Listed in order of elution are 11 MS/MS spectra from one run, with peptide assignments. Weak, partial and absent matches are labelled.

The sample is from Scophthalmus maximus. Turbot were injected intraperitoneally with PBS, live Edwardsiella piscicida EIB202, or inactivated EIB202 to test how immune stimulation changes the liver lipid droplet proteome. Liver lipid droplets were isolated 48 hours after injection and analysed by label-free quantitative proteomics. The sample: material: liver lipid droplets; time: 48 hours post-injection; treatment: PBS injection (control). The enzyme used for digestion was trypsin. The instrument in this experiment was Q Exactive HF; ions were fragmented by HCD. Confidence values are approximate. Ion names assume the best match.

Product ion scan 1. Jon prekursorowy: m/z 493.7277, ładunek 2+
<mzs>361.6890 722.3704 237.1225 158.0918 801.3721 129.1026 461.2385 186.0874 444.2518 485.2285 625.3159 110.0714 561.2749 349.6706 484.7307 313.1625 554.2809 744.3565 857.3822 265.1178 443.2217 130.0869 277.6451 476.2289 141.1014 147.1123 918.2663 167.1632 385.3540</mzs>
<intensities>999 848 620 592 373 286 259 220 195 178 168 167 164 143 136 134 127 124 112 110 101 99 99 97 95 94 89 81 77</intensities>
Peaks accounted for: -
Potential peptides: not identified

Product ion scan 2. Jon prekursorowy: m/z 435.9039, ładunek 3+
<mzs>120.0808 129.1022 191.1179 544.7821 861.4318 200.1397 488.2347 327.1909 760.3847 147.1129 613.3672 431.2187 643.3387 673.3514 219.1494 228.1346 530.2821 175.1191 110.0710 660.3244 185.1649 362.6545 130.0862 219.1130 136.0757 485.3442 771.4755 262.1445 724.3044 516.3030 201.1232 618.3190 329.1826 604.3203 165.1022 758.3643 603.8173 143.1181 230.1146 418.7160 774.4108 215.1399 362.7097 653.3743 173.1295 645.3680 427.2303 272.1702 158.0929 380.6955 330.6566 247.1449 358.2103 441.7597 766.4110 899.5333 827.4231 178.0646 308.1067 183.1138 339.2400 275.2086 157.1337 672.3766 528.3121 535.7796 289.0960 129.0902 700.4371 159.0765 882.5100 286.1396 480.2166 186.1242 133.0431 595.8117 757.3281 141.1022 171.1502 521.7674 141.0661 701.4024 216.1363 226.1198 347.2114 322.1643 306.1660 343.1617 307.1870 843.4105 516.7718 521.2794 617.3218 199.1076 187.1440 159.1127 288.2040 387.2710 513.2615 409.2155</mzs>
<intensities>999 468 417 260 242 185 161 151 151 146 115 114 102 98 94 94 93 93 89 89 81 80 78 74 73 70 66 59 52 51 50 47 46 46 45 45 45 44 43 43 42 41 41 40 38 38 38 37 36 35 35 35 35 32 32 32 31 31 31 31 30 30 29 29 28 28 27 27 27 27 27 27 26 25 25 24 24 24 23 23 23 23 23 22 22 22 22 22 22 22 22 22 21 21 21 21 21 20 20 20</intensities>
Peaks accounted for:
Imm-F	120.08
y1-H2O	129.10
y1-NH3	130.09
Imm-C(cam)	133.04
y1	147.11
a2	219.15
b2	247.14
y2	275.21
int PLK	339.24
y8-NH3^2+	441.76
y4	485.34
y9-H2O^2+	521.28
y9-NH3^2+	521.77
y9^2+	530.28
y10^2+	603.82
y10^2+ iso1	604.32
y6	700.44
y7	771.48
y8-NH3	882.51
y8	899.53
Potential peptides:
#1 VFC(+57.02)QANTPLKK | 98%
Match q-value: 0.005
Residues the ladder does not order: N6-T7, P8-L9
Apparently also in the isolation window: AFGGITSGKPEDK, charge 3, m/z 436.23; its peaks: b2 219.11, y4 488.23, y6 673.35, y7 760.38, y8 861.43

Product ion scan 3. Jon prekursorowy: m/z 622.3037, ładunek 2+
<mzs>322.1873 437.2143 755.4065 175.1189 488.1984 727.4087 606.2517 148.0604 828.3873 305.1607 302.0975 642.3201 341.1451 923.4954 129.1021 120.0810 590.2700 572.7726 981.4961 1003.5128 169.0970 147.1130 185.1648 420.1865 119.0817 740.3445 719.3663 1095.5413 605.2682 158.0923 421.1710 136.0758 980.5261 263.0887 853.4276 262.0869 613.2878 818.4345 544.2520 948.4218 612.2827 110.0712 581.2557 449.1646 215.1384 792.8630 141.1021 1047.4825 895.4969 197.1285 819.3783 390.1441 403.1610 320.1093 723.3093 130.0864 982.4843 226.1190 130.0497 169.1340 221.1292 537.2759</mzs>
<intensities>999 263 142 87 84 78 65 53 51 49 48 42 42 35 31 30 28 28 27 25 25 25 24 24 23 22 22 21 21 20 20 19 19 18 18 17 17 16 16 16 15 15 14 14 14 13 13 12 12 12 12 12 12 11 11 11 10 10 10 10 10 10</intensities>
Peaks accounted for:
y1-H2O	129.10
y1-NH3	130.09
y1	147.11
a2	169.13
b2	197.13
y10^2+	572.77
b7	740.34
y7	819.38
y8	948.42
y9	1047.48
Potential peptides:
#1 VPVEEEGDELK | 85%
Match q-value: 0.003
Residues the ladder does not order: E5-G7, D8-L10
Apparently also in the isolation window: RIEENLPAGDE, charge 2, m/z 621.80; its peaks: y1 148.06, y2 263.09, y3 320.11, y5 488.20, b5 642.32, b6 755.41, b8 923.50, b10 1095.54

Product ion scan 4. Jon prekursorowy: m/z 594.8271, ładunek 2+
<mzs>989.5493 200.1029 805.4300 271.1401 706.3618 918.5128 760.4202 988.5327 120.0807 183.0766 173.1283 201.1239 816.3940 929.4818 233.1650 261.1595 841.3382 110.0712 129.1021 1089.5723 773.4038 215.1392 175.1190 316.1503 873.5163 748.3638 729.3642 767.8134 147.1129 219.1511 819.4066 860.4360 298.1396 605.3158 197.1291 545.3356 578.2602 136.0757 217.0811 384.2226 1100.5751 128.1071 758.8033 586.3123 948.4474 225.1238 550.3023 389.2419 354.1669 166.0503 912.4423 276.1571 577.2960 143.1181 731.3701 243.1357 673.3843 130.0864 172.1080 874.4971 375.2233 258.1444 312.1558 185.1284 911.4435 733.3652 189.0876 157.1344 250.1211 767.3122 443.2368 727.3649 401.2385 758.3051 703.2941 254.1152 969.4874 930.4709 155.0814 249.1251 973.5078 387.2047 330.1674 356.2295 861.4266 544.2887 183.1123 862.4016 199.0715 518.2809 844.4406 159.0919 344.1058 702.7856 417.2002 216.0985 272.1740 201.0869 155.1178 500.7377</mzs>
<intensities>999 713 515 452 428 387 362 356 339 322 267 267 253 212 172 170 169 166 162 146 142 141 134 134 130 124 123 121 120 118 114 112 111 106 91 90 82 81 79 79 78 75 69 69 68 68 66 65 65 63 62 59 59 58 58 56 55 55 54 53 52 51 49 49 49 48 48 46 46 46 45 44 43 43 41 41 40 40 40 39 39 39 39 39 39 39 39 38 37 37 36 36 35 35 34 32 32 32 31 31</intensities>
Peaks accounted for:
y1-H2O	129.10
y1-NH3	130.09
y1	147.11
a2	172.11
b2-NH3	183.08
b2	200.10
b3-NH3	254.12
y2-H2O	258.14
b3	271.14
y2	276.16
int SEL-H2O	312.16
int SEL	330.17
a4	356.23
b4	384.22
y3	389.24
int LVTS	401.24
int VTSE	417.20
y4	518.28
y10-H2O^2+	550.30
parent-NH3^2+	586.31
y5	605.32
y6	706.36
y7	805.43
y8	918.51
y9	989.55
y10-NH3	1100.58
Potential peptides:
#1 AQALVTSELEK | 99%
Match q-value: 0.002
Residues the ladder does not order: A1-Q2
Apparently also in the isolation window: VTDISQGLVEK, charge 2, m/z 594.83; its peaks: b2 201.12, b3 316.15, y3 375.22, y6 673.38, y7 760.42, y9 988.53, y10 1089.57

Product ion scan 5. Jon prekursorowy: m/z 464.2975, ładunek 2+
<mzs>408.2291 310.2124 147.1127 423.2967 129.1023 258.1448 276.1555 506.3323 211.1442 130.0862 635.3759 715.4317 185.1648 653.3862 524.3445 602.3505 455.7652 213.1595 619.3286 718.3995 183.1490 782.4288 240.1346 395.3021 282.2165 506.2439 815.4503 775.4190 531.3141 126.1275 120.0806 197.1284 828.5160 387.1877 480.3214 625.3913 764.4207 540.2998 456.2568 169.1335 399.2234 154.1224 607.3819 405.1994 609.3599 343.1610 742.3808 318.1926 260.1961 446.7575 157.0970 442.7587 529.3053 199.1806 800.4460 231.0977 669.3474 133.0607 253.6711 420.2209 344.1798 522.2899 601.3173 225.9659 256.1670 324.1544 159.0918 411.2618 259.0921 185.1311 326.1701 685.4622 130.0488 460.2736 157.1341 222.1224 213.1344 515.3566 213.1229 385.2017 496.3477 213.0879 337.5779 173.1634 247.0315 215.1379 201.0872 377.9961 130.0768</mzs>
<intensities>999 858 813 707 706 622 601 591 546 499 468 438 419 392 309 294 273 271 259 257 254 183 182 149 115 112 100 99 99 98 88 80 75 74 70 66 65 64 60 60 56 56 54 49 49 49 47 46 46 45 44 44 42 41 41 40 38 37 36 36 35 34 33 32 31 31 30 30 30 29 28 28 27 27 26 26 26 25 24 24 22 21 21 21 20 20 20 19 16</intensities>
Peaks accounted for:
y1-H2O	129.10
y1-NH3	130.09
y1	147.11
a2	185.16
b2	213.16
int IAA	256.17
y2	260.20
int AAAE	343.16
y4	460.27
y5	531.31
y6	602.35
y7	715.43
y8	828.52
Potential peptides:
#1 VLIAAAELK | 98%
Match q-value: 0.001
Residues the ladder does not order: A6-E7

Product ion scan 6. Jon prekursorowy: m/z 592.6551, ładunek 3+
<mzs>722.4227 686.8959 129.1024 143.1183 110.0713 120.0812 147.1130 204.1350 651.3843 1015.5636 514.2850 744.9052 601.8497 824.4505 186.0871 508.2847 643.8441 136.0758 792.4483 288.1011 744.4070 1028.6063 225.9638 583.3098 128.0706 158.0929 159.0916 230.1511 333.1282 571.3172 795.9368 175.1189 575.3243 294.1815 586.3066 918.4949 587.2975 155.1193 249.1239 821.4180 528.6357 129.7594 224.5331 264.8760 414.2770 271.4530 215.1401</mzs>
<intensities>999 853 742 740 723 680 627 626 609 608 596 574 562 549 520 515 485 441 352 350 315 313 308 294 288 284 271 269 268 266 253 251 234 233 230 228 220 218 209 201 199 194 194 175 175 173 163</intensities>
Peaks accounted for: -
Potential peptides: not identified

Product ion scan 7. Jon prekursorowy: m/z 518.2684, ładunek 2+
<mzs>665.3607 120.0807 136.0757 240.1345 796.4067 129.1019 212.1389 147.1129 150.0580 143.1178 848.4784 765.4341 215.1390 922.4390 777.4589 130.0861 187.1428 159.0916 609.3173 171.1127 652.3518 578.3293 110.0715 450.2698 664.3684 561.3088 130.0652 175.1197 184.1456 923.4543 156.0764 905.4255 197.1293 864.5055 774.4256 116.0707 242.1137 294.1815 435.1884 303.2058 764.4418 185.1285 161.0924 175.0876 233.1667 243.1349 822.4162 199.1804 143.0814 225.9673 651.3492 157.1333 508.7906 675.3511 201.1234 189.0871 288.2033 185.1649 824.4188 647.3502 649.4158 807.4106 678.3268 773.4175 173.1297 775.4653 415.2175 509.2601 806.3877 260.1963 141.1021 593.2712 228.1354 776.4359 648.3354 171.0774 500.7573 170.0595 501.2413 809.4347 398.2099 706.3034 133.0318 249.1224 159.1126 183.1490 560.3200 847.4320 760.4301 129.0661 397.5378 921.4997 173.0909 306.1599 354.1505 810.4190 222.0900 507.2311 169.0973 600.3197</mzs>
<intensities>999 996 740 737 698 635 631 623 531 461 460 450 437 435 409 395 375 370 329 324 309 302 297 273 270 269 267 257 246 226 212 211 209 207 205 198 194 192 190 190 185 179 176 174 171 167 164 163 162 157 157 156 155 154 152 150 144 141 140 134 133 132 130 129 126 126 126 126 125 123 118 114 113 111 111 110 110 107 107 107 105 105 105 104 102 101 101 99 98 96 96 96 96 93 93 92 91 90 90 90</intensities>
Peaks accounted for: -
Potential peptides: no reliable match

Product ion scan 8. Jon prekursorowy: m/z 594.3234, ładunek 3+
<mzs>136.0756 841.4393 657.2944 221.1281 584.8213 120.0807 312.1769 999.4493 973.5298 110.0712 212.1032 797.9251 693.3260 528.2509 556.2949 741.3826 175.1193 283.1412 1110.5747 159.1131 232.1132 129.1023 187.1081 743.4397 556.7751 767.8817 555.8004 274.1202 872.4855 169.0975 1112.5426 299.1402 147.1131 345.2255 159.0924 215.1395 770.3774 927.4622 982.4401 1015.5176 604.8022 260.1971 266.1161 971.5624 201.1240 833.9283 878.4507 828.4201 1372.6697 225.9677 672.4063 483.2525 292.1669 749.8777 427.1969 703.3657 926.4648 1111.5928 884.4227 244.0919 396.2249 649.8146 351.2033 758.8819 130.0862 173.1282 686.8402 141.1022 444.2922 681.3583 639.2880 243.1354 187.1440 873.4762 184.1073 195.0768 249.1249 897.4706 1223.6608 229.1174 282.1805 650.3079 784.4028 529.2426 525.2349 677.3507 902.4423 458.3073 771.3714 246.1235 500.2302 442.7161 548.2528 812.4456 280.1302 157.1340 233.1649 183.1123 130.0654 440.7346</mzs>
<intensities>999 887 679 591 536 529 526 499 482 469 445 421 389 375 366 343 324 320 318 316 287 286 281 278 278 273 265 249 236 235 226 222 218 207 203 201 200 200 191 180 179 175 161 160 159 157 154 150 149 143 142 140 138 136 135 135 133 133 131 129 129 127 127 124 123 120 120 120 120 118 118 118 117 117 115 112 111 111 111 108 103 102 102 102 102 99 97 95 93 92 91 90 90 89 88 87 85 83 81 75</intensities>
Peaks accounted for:
Imm-H	110.07
a2	159.11
b2-H2O	169.10
y1	175.12
b2	187.11
b3-H2O	282.18
y3	345.23
y4	458.31
y10^2+	555.80
y13^2+	741.38
y14^2+	797.93
y15^2+	841.44
y9	973.53
y10	1110.57
y11	1223.66
Potential peptides:
#1 VSLEELHGESLELGLR | 90%
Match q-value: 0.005
Residues the ladder does not order: G8-E12, G14-L15

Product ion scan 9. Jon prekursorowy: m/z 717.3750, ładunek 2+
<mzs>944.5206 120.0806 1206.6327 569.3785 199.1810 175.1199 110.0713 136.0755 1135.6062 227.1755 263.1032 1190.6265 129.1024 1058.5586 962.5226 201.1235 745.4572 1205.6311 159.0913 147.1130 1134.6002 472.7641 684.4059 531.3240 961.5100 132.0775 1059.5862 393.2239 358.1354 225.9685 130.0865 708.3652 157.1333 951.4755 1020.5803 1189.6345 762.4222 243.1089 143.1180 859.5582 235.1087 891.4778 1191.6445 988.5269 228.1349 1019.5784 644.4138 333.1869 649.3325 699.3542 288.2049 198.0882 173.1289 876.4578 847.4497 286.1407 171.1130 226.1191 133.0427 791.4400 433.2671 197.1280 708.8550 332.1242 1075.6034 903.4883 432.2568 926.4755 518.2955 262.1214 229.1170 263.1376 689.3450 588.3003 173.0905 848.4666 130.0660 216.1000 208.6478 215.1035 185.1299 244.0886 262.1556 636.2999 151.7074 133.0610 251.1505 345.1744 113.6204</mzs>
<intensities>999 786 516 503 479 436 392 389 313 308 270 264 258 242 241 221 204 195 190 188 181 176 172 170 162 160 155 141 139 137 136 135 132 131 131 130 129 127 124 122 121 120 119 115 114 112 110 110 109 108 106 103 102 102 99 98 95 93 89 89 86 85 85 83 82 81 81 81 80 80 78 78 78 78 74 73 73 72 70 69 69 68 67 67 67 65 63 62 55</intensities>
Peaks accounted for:
Imm-F	120.08
Imm-Y	136.08
y1	175.12
a2	235.11
b2	263.10
y2	288.20
y8^2+	472.76
y5	569.38
y6	684.41
parent-H2O^2+	708.37
parent-NH3^2+	708.86
y8	944.52
y9	1058.56
Potential peptides:
#1 FDINPYDPAILR | 90%
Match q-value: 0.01
Residues the ladder does not order: F1-D2, P5-Y6, P8-I10
Apparently also in the isolation window: LLADC(+57.02)LTIVVASR, charge 2, m/z 715.91; its peaks: b2 227.18, y3 333.19, y4 432.26, y5 531.32, y6 644.41, y7 745.46

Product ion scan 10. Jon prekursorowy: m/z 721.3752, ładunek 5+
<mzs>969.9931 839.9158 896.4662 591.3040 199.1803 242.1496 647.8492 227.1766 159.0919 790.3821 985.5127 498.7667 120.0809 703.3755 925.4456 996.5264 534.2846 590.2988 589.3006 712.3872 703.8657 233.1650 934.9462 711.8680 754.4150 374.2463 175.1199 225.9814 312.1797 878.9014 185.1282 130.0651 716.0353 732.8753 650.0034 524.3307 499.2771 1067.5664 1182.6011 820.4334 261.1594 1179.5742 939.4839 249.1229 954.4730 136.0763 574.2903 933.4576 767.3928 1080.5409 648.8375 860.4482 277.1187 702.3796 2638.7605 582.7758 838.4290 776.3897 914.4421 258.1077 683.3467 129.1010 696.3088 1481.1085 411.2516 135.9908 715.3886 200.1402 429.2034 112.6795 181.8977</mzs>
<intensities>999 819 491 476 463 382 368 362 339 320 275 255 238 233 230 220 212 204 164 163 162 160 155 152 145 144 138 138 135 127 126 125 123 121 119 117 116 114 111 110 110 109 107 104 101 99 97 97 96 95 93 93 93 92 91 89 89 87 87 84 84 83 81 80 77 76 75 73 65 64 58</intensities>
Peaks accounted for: -
Potential peptides: unknown

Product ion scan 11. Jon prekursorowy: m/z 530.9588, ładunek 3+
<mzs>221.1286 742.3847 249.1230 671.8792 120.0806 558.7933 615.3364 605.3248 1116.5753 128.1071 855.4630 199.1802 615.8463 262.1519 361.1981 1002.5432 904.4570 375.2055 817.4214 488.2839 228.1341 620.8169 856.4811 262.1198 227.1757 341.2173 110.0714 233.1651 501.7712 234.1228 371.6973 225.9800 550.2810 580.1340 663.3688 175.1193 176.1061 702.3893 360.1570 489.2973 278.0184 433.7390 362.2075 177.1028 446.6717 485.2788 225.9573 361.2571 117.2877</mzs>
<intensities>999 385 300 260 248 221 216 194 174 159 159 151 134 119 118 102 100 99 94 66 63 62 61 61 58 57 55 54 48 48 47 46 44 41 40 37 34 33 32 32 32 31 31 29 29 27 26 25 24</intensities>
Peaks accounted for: -
Potential peptides: no confident match